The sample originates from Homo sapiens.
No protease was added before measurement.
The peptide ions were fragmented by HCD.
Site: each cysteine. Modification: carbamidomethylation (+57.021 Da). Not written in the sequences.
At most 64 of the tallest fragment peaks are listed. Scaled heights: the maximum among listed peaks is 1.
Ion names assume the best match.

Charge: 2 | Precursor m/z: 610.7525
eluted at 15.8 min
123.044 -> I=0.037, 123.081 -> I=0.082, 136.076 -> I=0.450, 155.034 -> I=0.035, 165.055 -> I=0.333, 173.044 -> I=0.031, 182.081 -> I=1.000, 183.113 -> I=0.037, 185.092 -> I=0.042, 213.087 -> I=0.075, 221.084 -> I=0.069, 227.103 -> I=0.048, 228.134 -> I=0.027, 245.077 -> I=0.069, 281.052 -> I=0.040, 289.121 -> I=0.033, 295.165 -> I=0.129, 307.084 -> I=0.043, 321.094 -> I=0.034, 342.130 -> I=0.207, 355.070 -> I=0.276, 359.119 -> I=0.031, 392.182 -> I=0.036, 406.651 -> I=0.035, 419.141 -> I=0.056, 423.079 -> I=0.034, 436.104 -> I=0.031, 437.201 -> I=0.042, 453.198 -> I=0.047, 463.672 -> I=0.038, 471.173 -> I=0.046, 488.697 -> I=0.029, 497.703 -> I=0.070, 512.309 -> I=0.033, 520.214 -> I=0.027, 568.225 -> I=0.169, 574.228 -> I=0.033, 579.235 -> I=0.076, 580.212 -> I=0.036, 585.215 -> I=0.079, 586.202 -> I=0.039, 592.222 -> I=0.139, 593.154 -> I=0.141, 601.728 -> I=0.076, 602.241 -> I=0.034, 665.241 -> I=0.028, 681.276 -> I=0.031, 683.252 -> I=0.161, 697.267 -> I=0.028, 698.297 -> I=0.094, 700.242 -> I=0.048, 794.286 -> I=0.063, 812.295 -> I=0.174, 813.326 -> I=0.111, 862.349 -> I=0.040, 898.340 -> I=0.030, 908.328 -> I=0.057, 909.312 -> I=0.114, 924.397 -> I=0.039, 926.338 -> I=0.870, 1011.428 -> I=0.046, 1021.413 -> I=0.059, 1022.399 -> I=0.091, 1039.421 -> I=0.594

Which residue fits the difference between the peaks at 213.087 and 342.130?
The interval measures 129.043 and matches glutamate (E), residue mass 129.043.

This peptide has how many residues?
It contains 10 residues.

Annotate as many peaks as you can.
y_1 +Y at 182.081, y_2 +L at 295.165, b_2 +DP at 213.087, b_3 +E at 342.130, b_5 +PE at 568.225, b_6 +D at 683.252, b_7 +E at 812.295, b_8 +N at 926.338, b_9 +L at 1039.421, y_3-NH3 at 392.182, y_7-NH3 at 862.349, b_6-H2O at 665.241, b_7-H2O at 794.286, b_8-H2O at 908.328, b_8-NH3 at 909.312, b_9-H2O at 1021.413, b_9-NH3 at 1022.399, a_2 at 185.092, a_8 at 898.340, a_9 at 1011.428, parent-NH3^2 at 602.241, int PE at 227.103, int NL at 228.134, int ED at 245.077, int DEN at 359.119, int PEPE at 453.198, int EPED at 471.173, int PEDEN at 585.215, int PEPEDE at 697.267, int PEDENL at 698.297, immonium Y at 136.076

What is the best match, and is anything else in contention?
  DPEPEDENLY: 90%
  PDEPEDENLY: 10%

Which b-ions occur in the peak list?
b2, b3, b5, b6, b7, b8 and b9.